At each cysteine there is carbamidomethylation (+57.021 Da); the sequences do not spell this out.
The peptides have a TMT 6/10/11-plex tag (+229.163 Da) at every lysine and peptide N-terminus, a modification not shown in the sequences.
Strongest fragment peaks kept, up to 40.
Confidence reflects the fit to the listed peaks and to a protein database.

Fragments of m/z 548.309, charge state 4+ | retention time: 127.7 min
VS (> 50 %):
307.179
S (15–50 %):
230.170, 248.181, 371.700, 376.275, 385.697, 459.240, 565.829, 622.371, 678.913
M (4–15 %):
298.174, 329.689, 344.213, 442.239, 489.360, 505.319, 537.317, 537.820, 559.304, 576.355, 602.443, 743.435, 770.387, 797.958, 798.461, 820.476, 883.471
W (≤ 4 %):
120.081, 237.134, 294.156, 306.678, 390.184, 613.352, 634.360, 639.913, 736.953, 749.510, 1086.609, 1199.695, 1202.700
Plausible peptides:
1. NDM(ox)VELLGPRPFAEK, high, 90%
Monoisotopic mass: 2189.1920 Da | Matched intensity: 42% | Cleavages seen: 11 of 14 | Protein match: Mitochondrial inner membrane m-AAA protease component AFG3L2 (AFG3L2, Q9Y4W6) | Precursor neutral mass: 2189.207 Da | Stretches of unproven order: M3-V4, P9-R10, P11-F12
Assignments: 120.08 (imm. F), 230.17 (whole tag), 344.21 (b1), 376.28 (y1), 459.24 (b2), 505.32 (y2), 537.32 (y7++), 537.82 (y7++ M+1), 565.83 (y8++), 576.36 (y3), 622.37 (y9++), 678.91 (y10++), 743.44 (y11++), 770.39 (b5-CH4SO), 820.48 (y5), 883.47 (b6-CH4SO)

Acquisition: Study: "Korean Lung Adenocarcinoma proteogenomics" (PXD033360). The sample was sourced from Homo sapiens. Experimental condition: material: lung tissue; clinical group: never-smoker lung adenocarcinoma without EGFR or ALK alteration; extract: tryptic peptides, high-pH reversed-phase fraction, global proteome; fraction: 22. Digestion enzyme: trypsin. Instrument: Q Exactive; fragmentation: HCD.